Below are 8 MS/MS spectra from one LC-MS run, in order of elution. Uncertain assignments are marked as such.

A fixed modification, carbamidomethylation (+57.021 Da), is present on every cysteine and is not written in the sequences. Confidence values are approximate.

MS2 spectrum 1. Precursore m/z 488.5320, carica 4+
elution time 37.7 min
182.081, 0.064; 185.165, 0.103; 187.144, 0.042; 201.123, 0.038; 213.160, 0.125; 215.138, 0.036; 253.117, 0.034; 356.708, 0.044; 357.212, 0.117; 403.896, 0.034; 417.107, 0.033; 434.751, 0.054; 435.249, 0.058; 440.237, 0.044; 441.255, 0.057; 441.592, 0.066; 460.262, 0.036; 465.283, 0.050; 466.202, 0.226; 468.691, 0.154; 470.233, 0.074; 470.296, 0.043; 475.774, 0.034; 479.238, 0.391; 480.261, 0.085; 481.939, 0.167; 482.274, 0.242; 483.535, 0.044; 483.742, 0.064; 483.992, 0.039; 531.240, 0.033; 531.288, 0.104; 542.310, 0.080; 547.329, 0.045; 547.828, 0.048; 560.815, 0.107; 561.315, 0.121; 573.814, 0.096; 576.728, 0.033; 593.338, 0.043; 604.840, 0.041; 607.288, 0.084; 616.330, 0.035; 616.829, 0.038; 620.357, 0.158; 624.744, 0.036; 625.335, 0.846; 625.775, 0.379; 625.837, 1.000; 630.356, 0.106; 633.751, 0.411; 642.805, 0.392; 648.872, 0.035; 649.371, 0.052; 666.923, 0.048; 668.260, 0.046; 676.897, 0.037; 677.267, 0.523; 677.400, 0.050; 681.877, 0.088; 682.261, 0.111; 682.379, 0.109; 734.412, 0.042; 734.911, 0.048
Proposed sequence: RQAKDLGVPKDIVERNL
Assignment confidence: fairly high
Mass error: -1.1 ppm | Matched intensity: 13% | Bonds covered: 8 of 16 | Measured neutral mass: 1950.099 Da
Identified fragments:
| m/z | ion |
|---|---|
| 531.288 | y4 |
| 630.356 | y5 |
| 542.310 | y9 2+ |
| 620.357 | y11 2+ |
| 676.897 | y12 2+ |
| 734.412 | y13 2+ |
| 356.708 | b6 2+ |
| 434.751 | b8 2+ |
| 547.329 | b10 2+ |
| 604.840 | b11 2+ |
| 441.255 | b12 3+ |
| 435.249 | b8 2+ iso1 |
| 441.592 | b12 3+ iso1 |
| 547.828 | b10 2+ iso1 |
| 677.400 | y12 2+ iso1 |
| 734.911 | y13 2+ iso1 |

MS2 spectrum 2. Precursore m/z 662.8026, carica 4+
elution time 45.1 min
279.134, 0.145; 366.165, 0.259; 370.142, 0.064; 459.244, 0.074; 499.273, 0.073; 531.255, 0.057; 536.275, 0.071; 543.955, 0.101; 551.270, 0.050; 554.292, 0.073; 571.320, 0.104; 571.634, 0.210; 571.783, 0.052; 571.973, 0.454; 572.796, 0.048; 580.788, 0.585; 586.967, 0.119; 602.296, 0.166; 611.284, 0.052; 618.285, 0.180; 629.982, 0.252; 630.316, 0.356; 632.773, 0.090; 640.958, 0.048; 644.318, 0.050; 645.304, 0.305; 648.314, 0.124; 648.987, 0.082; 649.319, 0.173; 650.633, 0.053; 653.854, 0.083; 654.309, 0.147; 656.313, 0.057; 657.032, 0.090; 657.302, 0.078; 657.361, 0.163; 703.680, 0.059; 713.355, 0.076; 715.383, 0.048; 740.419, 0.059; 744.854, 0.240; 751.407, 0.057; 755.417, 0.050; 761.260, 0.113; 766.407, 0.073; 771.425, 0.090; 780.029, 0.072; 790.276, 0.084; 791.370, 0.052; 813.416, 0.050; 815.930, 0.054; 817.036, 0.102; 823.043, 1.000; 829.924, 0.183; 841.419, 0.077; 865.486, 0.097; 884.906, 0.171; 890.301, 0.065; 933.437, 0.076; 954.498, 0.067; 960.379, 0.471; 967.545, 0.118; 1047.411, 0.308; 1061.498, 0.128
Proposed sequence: KFKVKEIDPGTGEAEEEGYDDEY
Assignment confidence: fairly high
Mass error: -0.0 ppm | Matched intensity: 26% | Bonds covered: 7 of 22 | Measured neutral mass: 2647.181 Da
Identified fragments:
| m/z | ion |
|---|---|
| 761.260 | y6 |
| 890.301 | y7 |
| 715.383 | b13 2+ |
| 543.955 | b15 3+ |
| 586.967 | b16 3+ |
| 629.982 | b17 3+ |
| 648.987 | b18 3+ |
| 780.029 | b21 3+ |
| 823.043 | b22 3+ |
| 630.316 | b17 3+ iso1 |
| 649.319 | b18 3+ iso1 |

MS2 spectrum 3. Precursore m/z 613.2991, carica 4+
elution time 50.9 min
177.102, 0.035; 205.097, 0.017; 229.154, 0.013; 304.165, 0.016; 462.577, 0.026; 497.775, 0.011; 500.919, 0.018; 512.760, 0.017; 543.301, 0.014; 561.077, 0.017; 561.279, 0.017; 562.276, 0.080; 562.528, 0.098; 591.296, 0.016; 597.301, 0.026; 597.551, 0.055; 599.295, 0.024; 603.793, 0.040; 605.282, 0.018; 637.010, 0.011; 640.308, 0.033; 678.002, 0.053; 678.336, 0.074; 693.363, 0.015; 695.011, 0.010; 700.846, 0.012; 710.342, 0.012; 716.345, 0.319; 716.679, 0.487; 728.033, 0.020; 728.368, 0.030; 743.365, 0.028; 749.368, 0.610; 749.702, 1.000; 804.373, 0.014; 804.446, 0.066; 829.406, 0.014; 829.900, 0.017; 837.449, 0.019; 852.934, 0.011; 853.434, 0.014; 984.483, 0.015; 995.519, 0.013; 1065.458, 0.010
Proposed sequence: GFVDLM[+15.9949]RDDYVEKDRSRGIY
Assignment confidence: fairly high
Mass error: -0.9 ppm | Matched intensity: 87% | Bonds covered: 8 of 19 | Measured neutral mass: 2449.167 Da
Identified fragments:
| m/z | ion |
|---|---|
| 497.775 | y8 2+ |
| 693.363 | y11 2+ |
| 462.577 | y11 3+ |
| 500.919 | y12 3+ |
| 591.296 | y14 3+ |
| 640.308 | y15 3+ |
| 678.002 | y16 3+ |
| 716.345 | y17 3+ |
| 749.368 | y18 3+ |
| 562.276 | y18 4+ |
| 205.097 | b2 |
| 304.165 | b3 |
| 1065.458 | b9 |
| 177.102 | a2 |
| 597.301 | parent-CH4SO 4+ |
| 562.528 | y18 4+ iso1 |
| 597.551 | parent-CH4SO 4+ iso1 |
| 678.336 | y16 3+ iso1 |
| 716.679 | y17 3+ iso1 |
| 749.702 | y18 3+ iso1 |

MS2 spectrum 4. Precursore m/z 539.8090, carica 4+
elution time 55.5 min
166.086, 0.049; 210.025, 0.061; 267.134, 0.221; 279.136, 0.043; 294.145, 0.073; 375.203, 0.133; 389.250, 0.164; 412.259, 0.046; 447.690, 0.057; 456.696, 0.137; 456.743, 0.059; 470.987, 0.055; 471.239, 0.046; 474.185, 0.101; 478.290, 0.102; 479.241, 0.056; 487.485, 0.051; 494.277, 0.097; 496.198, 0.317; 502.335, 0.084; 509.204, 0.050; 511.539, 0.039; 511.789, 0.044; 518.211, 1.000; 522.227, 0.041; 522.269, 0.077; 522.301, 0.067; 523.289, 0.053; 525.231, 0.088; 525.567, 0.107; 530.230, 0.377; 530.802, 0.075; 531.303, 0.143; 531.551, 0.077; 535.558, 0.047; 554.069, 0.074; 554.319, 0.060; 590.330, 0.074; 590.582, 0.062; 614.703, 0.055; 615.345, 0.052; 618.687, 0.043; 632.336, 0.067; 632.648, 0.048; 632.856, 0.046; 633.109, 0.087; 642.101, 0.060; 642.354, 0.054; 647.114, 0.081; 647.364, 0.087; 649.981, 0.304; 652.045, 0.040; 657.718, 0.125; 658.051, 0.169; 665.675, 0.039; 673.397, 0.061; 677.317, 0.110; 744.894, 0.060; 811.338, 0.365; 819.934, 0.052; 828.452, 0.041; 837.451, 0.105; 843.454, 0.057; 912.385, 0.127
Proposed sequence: ANEINKDRLKSITGNLTRL
Assignment confidence: fairly high
Mass error: -0.2 ppm | Matched intensity: 12% | Bonds covered: 6 of 18 | Measured neutral mass: 2155.207 Da
Identified fragments:
| m/z | ion |
|---|---|
| 389.250 | y3 |
| 502.335 | y4 |
| 673.397 | y6 |
| 614.703 | y16 3+ |
| 657.718 | y17 3+ |
| 471.239 | b8 2+ |
| 525.231 | b5-NH3 |
| 535.558 | parent-NH3 4+ |
| 658.051 | y17 3+ iso1 |

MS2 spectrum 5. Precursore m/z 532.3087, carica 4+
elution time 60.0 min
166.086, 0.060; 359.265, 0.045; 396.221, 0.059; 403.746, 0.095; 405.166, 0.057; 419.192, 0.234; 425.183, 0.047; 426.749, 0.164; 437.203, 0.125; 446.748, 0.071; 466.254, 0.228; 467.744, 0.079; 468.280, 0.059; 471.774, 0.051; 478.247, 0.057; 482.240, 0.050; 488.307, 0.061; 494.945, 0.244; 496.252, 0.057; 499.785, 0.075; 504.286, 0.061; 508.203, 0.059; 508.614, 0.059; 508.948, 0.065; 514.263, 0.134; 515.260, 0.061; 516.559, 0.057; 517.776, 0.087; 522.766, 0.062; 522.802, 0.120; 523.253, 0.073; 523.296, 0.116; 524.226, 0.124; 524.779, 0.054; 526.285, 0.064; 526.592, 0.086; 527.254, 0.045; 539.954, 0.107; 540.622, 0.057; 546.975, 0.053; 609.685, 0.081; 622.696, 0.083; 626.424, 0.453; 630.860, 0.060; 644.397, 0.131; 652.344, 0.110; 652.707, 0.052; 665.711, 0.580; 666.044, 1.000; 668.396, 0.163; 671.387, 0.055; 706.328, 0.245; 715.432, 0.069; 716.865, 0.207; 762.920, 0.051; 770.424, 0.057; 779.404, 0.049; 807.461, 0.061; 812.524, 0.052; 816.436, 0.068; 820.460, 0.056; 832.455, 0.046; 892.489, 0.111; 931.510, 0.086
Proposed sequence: VAAVGRLREGVLGGM[+15.9949]GVKVEL
Assignment confidence: fairly high
Mass error: +0.7 ppm | Matched intensity: 35% | Bonds covered: 8 of 20 | Measured neutral mass: 2125.206 Da
Identified fragments:
| m/z | ion |
|---|---|
| 488.307 | y4 |
| 644.397 | y6 |
| 396.221 | y7 2+ |
| 652.344 | y13 2+ |
| 652.707 | y19 3+ |
| 668.396 | b14 2+ |
| 494.945 | b15 3+ |
| 770.424 | b16 2+ |
| 546.975 | b17 3+ |
| 622.696 | b19 3+ |
| 665.711 | b20 3+ |
| 666.044 | b20 3+ iso1 |

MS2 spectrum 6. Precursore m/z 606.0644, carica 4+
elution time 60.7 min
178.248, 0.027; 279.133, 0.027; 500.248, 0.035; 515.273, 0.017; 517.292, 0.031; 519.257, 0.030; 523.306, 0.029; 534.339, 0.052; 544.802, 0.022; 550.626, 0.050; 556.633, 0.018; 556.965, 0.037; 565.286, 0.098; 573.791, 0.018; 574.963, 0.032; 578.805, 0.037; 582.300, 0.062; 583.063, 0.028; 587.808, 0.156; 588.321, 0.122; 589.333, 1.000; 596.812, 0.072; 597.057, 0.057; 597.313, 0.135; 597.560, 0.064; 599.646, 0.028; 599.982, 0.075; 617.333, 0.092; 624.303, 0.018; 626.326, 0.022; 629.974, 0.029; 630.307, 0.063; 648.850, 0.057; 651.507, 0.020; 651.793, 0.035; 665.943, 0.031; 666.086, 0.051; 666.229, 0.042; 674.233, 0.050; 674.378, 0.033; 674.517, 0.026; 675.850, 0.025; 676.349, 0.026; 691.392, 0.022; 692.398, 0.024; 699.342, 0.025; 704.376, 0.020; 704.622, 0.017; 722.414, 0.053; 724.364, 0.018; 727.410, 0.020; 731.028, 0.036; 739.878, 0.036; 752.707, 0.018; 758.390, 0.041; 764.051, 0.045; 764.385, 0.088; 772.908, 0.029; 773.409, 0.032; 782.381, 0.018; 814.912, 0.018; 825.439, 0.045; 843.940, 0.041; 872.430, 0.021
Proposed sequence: KSSDLEVGVVRAGSEGGDGSFRVL
Assignment confidence: low
Measured neutral mass: 2420.228 Da
Identified fragments:
| m/z | ion |
|---|---|
| 534.339 | y4 |
| 814.912 | b17 2+ |
| 872.430 | b18 2+ |
| 629.974 | b20 3+ |
| 731.028 | b22 3+ |
| 764.051 | b23 3+ |
| 630.307 | b20 3+ iso1 |
| 764.385 | b23 3+ iso1 |

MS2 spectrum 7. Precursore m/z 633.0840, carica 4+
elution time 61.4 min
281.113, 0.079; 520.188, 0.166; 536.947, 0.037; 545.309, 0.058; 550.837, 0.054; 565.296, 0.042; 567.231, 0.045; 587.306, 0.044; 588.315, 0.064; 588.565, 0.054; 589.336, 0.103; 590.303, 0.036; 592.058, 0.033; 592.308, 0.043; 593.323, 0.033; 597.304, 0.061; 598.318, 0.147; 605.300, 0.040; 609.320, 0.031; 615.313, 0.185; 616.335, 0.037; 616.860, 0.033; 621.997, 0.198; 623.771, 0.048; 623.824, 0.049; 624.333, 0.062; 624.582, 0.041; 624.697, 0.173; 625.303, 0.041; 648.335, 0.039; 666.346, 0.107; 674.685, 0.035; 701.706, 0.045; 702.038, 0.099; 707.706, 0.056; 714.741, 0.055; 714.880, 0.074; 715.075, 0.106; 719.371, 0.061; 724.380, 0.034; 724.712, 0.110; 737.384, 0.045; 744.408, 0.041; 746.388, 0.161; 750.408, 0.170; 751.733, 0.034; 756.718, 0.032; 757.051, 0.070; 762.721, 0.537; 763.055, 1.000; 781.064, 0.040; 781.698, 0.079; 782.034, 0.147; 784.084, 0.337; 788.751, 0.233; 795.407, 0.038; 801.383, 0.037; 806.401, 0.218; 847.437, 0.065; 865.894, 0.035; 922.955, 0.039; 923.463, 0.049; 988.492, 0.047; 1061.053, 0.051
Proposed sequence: GPRGLMPNPKAGTVTTDVAGTVKDF
Assignment confidence: fairly high
Mass error: +0.5 ppm | Matched intensity: 25% | Bonds covered: 8 of 24 | Measured neutral mass: 2528.307 Da
Identified fragments:
| m/z | ion |
|---|---|
| 281.113 | y2 |
| 609.320 | y5 |
| 666.346 | y6 |
| 737.384 | y7 |
| 847.437 | b17 2+ |
| 565.296 | b17 3+ |
| 598.318 | b18 3+ |
| 621.997 | b19 3+ |
| 674.685 | b21 3+ |
| 1061.053 | b22 2+ |
| 707.706 | b22 3+ |
| 750.408 | b23 3+ |
| 788.751 | b24 3+ |
| 648.335 | y6-H2O |
| 719.371 | y7-H2O |
| 806.401 | b8-NH3 |

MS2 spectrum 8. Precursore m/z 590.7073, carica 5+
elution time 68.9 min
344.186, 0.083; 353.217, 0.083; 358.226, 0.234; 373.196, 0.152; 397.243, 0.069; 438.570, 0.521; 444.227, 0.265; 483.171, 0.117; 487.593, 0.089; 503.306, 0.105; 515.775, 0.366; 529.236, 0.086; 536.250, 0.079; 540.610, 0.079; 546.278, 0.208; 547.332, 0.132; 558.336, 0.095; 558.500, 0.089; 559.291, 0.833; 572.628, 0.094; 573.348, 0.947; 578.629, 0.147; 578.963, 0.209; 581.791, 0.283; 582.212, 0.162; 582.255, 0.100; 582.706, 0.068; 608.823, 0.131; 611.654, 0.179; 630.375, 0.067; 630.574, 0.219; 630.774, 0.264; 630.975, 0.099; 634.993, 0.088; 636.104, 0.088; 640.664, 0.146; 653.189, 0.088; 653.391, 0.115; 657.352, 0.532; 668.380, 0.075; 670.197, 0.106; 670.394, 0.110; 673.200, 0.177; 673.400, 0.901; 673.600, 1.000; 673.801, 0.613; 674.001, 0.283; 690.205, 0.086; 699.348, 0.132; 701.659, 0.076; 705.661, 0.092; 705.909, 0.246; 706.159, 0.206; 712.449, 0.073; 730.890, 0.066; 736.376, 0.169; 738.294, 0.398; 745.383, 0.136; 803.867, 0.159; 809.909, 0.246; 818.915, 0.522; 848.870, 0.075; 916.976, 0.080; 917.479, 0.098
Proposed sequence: EQGLRTRFPQFEFPVSPGKPGQRSGF
Assignment confidence: low
Measured neutral mass: 2948.500 Da
Identified fragments:
| m/z | ion |
|---|---|
| 515.775 | y10 2+ |
| 344.186 | y10 3+ |
| 559.291 | y11 2+ |
| 373.196 | y11 3+ |
| 608.823 | y12 2+ |
| 657.352 | y13 2+ |
| 438.570 | y13 3+ |
| 730.890 | y14 2+ |
| 487.593 | y14 3+ |
| 745.383 | b12 2+ |
| 818.915 | b13 2+ |
| 546.278 | b13 3+ |
| 578.629 | b14 3+ |
| 916.976 | b15 2+ |
| 611.654 | b15 3+ |
| 640.664 | b16 3+ |
| 736.376 | b12-H2O 2+ |
| 809.909 | b13-H2O 2+ |
| 578.963 | b14 3+ iso1 |
| 917.479 | b15 2+ iso1 |

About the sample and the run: The biological source of the sample is Chlamydomonas reinhardtii. Native lysate fractionated on BioSep SEC-s-4000; fractions crosslinked with 0.5 mM DSSO for 1 h, ultrafiltered, reduced/alkylated, digested with trypsin or chymotrypsin, C18 desalted; Orbitrap Fusion Lumos, 135 min data-dependent MS2 (CID) and MS3 (HCD) crosslink method. Experimental condition: run type: fraction series; strain: UTEX 90; material: whole-cell native extract; treatment: DSSO crosslinking (0.5 mM, 1 hour); extract: size exclusion chromatography fraction of native extract; fraction: SEC fraction 14. For digestion, chymotrypsin was used. Fragmentation: CID; instrument: Orbitrap Fusion Lumos.